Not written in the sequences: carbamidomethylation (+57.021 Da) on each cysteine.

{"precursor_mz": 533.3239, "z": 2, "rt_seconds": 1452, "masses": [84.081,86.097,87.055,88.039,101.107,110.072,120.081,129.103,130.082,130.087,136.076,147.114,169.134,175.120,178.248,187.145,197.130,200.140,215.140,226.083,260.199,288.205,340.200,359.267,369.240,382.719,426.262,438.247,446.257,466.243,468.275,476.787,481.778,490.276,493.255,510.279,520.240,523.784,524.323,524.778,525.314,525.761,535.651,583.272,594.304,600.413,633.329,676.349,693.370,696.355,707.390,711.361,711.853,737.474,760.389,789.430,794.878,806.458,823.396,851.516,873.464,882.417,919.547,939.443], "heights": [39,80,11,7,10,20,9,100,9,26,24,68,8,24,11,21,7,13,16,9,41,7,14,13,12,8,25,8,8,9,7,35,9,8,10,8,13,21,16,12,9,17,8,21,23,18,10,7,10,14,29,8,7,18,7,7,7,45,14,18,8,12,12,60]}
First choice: LTNHQIVLK [0.99]
Modifications: none
Formula: C48H84N14O13
Calculated monoisotopic mass: 1064.6342 Da
Mass error: -0.9 ppm
Backbone bonds with an ion: 8 of 8
Stretches of unproven order: none
Peak annotations: 129.103 = y1-H2O | 86.097 = immonium L/I | 147.114 = y1 | 806.458 = b7 | 260.199 = y2 | 84.081 = immonium K-NH3 | 476.787 = y8++ | 707.390 = b6 | 130.087 = y1-NH3 | 426.262 = y7++ | 594.304 = b5 | 187.145 = a2 | 110.072 = immonium H | 600.413 = y5 | 851.516 = y7 | 737.474 = y6 | 215.140 = b2 | 524.323 = p-H2O++ | 359.267 = y3 | 369.240 = y6++ | 919.547 = b8 | 87.055 = immonium N | 493.255 = internal NHQI | 101.107 = immonium K | 466.243 = b4 | 438.247 = a4 | 789.430 = b7-NH3 | 468.275 = y8-NH3++ | 197.130 = b2-H2O
Probably mixed in: KGGELGYMGR (2+), giving 175.120 = y1 | 583.272 = y5 | 696.355 = y6 | 882.417 = y8 | 939.443 = y9

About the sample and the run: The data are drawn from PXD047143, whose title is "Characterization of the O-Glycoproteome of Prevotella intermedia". In terms of species, the sample is from Prevotella intermedia ATCC 25611 = DSM 20706. Sample conditions: strain: ATCC 25611. Enzymatic digestion was performed using trypsin. Spectra were acquired on Orbitrap Fusion Lumos.